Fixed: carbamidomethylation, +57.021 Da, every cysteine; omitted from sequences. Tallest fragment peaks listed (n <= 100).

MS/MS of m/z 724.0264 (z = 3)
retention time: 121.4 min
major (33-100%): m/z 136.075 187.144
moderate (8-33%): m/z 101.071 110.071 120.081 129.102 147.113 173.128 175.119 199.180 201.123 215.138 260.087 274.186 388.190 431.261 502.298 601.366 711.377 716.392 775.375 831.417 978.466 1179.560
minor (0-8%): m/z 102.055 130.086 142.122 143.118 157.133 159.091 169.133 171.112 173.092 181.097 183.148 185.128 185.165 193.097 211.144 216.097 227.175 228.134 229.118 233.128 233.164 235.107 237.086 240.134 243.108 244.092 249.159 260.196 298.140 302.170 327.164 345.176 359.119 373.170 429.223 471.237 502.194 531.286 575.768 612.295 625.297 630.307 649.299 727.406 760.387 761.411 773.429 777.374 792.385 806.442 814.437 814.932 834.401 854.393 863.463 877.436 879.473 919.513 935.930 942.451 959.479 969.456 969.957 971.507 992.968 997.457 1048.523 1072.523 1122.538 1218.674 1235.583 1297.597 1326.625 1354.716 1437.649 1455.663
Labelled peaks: 101.071: Imm-Q; 102.055: Imm-E; 120.081: Imm-F; 129.102: y(1)-H2O; 130.086: y(1)-NH3; 136.075: Imm-Y; 143.118: GL-CO internal; 147.113: y(1); 171.112: GL internal; 173.128: LS-CO internal; 187.144: a(2); 201.123: LS internal; 215.138: b(2); 216.097: QN[Deamidated]-CO internal; 228.134: NI internal; 243.108: AGN internal; 244.092: QN[Deamidated] internal; 260.087: SDG internal; 260.196: y(2); 302.170: b(3); 359.119: QN[Deamidated]D internal; 373.170: LSDG internal; 431.261: y(4); 471.237: y(9)-H2O^2; 502.298: y(5); 601.366: y(6); 716.392: y(7); 792.385: y(14)^2; 831.417: y(8); 877.436: y(16)^2; 942.451: y(9)-NH3; 959.479: y(9); 969.456: y(18)-H2O^2; 969.957: y(18)-NH3^2; 978.466: y(18)^2; 1048.523: b(10); 1122.538: y(10); 1179.560: y(11); 1326.625: y(12); 1437.649: b(13)-NH3; 1455.663: y(13)
Shortlist:
1. TLSDGLKEFGYQN[Deamidated]DVAGNIK	0.99
Monoisotopic mass: 2169.0590 Da; Error: -0.7 ppm; Share of listed intensity explained: 63%; Bond coverage: 16 of 19; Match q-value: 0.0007

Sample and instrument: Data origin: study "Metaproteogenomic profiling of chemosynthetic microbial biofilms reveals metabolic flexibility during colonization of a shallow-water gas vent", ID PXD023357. Experimental condition: organism: microbial mat metagenome (Epsilon- and Gammaproteobacteria); material: filamentous microbial biofilm; setting: shallow-water marine gas vent, about 3 m depth; extract: total protein, Laemmli buffer and urea, in-gel trypsin digest; method: label-free nanoLC-MS/MS, C18, Q Exactive HF, data-dependent acquisition. Protease used: trypsin.